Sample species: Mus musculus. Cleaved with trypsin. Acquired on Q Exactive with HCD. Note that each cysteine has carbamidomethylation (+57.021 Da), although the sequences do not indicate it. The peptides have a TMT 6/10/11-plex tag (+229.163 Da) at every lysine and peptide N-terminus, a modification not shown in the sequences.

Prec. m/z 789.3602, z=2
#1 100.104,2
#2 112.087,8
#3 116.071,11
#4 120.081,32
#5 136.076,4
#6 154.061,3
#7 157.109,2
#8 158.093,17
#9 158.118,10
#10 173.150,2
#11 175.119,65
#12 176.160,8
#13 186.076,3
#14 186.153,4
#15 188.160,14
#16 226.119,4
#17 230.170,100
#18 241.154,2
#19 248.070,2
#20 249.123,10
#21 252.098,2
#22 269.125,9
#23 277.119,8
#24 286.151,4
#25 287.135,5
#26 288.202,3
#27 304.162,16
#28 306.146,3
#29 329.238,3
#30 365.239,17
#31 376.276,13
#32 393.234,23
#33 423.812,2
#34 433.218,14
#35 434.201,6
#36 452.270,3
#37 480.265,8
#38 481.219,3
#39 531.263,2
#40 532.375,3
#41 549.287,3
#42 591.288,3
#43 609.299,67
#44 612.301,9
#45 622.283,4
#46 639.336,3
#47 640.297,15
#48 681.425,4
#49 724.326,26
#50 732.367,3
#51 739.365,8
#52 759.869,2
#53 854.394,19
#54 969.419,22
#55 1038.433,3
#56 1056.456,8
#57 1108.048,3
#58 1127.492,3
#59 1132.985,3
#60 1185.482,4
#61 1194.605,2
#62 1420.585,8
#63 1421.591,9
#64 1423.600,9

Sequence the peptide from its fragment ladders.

The precursor ion at m/z 789.3602 carries charge 2+, so its neutral mass is 1576.706 Da.

y-ion series, C-terminus onward, starting at 19.018 (water plus a proton):
y1 175.119: +156.101 = R
y2 304.162: +129.043 = E
y? 609.299: +305.137 = residues not identified by this step
y? 724.326: +115.027 = D
y? 1185.482: +461.156 = residues not identified by this step
Difference between MH+ and the last y ion: 392.23 = Y with the terminal +229.16

b series, reading in from the N-terminus, initial value a proton (1.007):
b1 393.234: +392.227 = Y with the terminal +229.16
b2 480.265: +87.031 = S
b3 640.297: +160.032 = C(+57.02)
b4 739.365: +99.068 = V
b5 854.394: +115.029 = D
b6 969.419: +115.025 = D
b7 1056.456: +87.037 = S
b8 1127.492: +71.036 = A
From the last b ion to the whole peptide (MH+ - H2O): 432.21 = residues not identified by this step

Between the cleavages of b 1127.492 and y 304.162, by the precursor mass: 147.07 = F

The match is the peptide YSCVDDSAFER. Its calculated mass is 1576.703 Da.

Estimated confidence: almost certain
Assigned peaks:
imm. R-NH3 112.087
imm. F 120.081
imm. Y 136.076
y1-H2O 157.109
y1-NH3 158.093
y1 175.119
whole tag 230.170
int(SC) 248.070
int(FE-CO) 249.123
int(FE) 277.119
y2-H2O 286.151
y2-NH3 287.135
y2 304.162
int(SAF) 306.146
a1 365.239
b1 393.234
y3-H2O 433.218
y3-NH3 434.201
a2 452.270
b2 480.265
y5-H2O 591.288
y5 609.299
a3 612.301
b3-H2O 622.283
b3 640.297
y6 724.326
b4 739.365
b5 854.394
b6 969.419
b7-H2O 1038.433
b7 1056.456
b8 1127.492
y10 1185.482